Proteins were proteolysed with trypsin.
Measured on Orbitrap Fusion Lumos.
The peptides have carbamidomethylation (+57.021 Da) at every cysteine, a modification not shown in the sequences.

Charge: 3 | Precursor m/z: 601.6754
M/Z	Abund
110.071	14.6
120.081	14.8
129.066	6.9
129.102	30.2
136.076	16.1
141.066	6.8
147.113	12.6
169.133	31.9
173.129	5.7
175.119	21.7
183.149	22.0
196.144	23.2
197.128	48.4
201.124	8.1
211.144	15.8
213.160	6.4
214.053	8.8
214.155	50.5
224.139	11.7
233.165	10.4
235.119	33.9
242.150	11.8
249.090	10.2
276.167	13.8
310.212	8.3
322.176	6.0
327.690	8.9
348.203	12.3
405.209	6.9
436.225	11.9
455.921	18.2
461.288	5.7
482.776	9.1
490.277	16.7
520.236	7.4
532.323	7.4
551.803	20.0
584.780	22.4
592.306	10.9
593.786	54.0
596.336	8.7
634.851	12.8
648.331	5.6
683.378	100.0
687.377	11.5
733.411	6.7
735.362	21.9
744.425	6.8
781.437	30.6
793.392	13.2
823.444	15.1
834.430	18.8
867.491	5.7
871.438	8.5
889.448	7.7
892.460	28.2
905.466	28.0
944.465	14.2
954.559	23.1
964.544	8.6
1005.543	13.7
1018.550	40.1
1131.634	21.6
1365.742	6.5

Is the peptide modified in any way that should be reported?
The answer is no.

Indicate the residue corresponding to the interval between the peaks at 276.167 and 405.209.
A difference of 129.042 is observed; it matches glutamate (E), residue mass 129.043.

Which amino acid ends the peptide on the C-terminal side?
Arginine, written R.

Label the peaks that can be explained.
  110.071 imm H
  175.119 y1
  214.155 a2
  224.139 b2-H2O
  242.150 b2
  276.167 y2
  310.212 LPV internal
  322.176 b3-NH3
  327.690 b6-H2O^2+
  348.203 PHI internal
  405.209 y3
  461.288 PHIL internal
  520.236 y4
  532.323 PHILA internal
  634.851 y11^2+
  648.331 y5
  683.378 y12^2+
  735.362 y6
  781.437 y14^2+
  834.430 y7
  905.466 y8
  1018.550 y9
  1131.634 y10
  1365.742 y12

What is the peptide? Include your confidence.
QLPVPHILAVSKDETR (99%)

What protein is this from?
Phosphotransferase (CTI18_09130, A0A2G8ID75), residues 67 to 82 (not unique: other genes encoding it, 9).

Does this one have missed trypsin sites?
Cleavage was missed after K12, for a total of 1.

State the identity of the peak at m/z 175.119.
m/z 175.119 corresponds to y1, i.e. the last residue (R), charge 1+.